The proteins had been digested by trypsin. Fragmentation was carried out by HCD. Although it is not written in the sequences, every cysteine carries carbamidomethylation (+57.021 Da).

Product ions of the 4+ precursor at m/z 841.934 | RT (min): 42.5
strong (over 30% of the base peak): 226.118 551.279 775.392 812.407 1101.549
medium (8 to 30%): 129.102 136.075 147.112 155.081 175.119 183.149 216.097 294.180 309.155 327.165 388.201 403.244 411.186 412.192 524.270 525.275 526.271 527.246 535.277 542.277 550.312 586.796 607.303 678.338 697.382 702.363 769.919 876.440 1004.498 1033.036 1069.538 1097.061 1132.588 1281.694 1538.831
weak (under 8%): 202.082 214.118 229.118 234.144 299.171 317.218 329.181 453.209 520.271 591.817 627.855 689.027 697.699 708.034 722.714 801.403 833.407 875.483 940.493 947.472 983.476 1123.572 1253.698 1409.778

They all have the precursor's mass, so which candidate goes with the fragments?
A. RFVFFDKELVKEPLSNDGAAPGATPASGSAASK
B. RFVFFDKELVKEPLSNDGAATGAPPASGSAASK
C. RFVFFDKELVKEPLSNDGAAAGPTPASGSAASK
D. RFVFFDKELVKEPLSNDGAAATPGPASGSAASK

A, that is, RFVFFDKELVKEPLSNDGAAPGATPASGSAASK. b and y ions with a match: 30 for A, 27 for B, 28 for C and 27 for D.

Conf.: confident
Fragment ions:
147.112	y1
234.144	y2
520.271	y6
607.303	y7
678.338	y8
775.392	y9
388.201	y9++
876.440	y10
947.472	y11
1004.498	y12
1101.549	y13
551.279	y13++
586.796	y14++
403.244	b3
550.312	b4
697.382	b5
812.407	b6
940.493	b7
1069.538	b8
535.277	b8++
591.817	b9++
1281.694	b10
1409.778	b11
1538.831	b12
769.919	b12++
1033.036	b17++
689.027	b17+++
708.034	b18+++
1097.061	b19++
1132.588	b20++
129.102	y1-H2O
542.277	y13-H2O++
526.271	b8-H2O++
1123.572	b20-H2O++
1253.698	a10
155.081	int(PG)
202.082	int(SN)
216.097	int(ASG)
226.118	int(APG)
327.165	int(PGAT)
527.246	int(PLSND)